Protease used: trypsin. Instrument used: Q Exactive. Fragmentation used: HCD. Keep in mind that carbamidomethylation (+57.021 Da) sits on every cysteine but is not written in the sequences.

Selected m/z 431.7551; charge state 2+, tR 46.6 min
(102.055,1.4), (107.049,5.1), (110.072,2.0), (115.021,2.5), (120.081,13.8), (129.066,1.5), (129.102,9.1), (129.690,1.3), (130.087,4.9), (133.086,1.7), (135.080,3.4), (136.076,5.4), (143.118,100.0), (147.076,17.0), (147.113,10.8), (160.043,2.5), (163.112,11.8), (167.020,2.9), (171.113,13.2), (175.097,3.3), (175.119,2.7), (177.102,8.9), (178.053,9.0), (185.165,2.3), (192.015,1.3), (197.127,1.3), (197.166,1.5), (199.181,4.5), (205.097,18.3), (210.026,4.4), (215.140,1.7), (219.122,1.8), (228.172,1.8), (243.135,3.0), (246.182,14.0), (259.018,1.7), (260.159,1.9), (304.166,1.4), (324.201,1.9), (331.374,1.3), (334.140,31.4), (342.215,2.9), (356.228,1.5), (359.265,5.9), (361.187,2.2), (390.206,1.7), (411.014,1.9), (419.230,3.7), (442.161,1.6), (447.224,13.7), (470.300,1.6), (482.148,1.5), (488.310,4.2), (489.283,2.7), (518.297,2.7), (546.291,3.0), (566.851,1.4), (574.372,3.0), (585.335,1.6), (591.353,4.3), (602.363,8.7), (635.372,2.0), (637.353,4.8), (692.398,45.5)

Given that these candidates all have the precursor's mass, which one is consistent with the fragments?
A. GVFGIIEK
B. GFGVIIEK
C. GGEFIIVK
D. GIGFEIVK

It's D: GIGFEIVK. Matched b and y fragment ions: 3 for A, 3 for B, 3 for C and 7 for D.

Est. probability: 0.99
Annotated peaks:
mz,ion
147.113,y1
246.182,y2
359.265,y3
488.310,y4
635.372,y5
692.398,y6
171.113,b2
129.102,y1-H2O
130.087,y1-NH3
228.172,y2-H2O
470.300,y4-H2O
143.118,a2
177.102,int. GF-CO
205.097,int. GF
215.140,int. EI-CO
243.135,int. EI
334.140,int. GFE
447.224,int. IGFE
102.055,immonium E
120.081,immonium F